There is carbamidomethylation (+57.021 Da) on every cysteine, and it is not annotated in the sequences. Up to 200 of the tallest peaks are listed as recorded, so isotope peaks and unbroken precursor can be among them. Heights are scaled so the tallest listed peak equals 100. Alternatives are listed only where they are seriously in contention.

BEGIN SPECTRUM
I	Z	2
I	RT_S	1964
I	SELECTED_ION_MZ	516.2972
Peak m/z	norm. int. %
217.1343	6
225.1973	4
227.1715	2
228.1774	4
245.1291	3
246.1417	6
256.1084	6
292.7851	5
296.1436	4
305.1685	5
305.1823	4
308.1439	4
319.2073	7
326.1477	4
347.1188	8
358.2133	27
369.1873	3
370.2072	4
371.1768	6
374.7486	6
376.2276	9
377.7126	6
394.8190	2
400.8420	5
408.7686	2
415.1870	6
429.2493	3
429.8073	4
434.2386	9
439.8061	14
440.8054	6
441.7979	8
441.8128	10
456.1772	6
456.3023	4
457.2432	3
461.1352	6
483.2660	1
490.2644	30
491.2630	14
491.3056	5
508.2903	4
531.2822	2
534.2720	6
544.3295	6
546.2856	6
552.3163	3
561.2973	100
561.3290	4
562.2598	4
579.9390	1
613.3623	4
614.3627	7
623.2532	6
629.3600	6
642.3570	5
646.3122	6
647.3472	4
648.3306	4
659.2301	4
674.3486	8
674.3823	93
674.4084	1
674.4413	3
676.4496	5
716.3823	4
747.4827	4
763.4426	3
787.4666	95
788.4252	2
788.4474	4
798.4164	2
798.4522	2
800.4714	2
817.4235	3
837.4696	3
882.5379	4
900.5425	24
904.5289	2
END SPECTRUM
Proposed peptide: MLLLAGGASAK 99%
Error: -4.5 ppm; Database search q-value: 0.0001; Protein match: Type-4 uracil-DNA glycosylase (CCNA_01394, A0A0H3C7U1); Position in protein: 196-206; Organism: Caulobacter vibrioides; Neutral mass: 1030.580 Da
Ions assigned: a(2) = 217.1343, b(2) = 245.1291, y(3) = 305.1823, b(3) = 358.2133, y(6) = 490.2644, y(6) isotope = 491.2630, y(7) = 561.2973, y(8) = 674.3823, y(9) = 787.4666, y(10)-H2O = 882.5379, y(10) = 900.5425

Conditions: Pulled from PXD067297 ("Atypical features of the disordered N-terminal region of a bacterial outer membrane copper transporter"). The specimen is from Caulobacter vibrioides NA1000. The sample: strain: NA1000; medium: PYE. The sample was digested using trypsin. Data acquired on timsTOF Pro.